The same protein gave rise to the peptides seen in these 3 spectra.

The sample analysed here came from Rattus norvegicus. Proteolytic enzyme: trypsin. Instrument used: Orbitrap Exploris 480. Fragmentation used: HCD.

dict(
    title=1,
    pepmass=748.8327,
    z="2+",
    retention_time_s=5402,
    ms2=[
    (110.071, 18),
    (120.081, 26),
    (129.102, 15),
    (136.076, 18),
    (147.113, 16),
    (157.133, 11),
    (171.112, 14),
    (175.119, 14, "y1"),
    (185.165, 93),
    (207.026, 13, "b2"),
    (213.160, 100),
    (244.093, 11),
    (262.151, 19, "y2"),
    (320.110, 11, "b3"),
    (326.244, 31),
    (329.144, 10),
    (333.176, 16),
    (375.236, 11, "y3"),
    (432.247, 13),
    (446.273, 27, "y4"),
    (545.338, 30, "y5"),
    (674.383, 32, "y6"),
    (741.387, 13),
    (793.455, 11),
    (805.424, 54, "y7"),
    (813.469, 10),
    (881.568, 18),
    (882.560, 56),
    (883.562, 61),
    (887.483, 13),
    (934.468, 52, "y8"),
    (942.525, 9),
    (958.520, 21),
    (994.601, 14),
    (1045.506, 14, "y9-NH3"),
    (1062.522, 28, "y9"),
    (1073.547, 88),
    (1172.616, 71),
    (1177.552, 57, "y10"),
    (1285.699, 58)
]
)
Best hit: GC(mmts)IDQEMEVALSR (prob. 99%)

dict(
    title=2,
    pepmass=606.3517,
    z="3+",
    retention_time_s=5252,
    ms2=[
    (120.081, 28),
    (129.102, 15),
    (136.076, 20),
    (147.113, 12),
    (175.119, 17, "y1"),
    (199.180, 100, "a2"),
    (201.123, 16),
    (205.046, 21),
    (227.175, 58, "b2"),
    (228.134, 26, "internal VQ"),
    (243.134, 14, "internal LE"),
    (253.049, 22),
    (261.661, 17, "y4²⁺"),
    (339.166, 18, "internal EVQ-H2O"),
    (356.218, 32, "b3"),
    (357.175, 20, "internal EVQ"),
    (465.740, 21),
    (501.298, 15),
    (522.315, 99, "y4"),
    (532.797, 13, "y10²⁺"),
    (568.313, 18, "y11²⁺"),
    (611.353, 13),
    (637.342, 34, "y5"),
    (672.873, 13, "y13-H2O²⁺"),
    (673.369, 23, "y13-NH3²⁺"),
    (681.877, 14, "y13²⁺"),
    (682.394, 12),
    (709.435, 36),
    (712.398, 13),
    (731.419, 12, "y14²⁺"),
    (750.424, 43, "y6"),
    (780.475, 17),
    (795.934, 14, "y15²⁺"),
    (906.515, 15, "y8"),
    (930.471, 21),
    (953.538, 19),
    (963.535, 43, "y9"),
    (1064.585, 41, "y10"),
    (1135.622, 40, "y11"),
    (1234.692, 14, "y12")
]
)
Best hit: LLEVQVATGGVIDPLHR (prob. 99%)

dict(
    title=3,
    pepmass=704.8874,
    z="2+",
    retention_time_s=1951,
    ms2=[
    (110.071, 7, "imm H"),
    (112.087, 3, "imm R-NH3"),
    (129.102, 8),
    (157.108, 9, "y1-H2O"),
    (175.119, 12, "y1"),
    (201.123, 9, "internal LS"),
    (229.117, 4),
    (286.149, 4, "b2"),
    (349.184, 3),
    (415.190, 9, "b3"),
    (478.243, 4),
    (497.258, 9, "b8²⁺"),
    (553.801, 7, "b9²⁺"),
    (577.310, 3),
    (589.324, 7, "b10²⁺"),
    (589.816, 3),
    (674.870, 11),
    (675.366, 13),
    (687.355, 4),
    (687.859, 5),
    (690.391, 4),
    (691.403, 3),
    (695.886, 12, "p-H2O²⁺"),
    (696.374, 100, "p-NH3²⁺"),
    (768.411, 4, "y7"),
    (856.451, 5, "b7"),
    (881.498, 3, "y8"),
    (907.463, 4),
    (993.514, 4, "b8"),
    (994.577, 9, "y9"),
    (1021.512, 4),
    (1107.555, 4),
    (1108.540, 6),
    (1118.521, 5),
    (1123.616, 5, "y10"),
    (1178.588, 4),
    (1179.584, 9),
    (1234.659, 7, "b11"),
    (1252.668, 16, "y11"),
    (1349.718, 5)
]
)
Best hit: REELLSQHLAGR (prob. 99%)

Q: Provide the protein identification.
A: Epiplakin 1 (Eppk1, A0A8I6AHY5).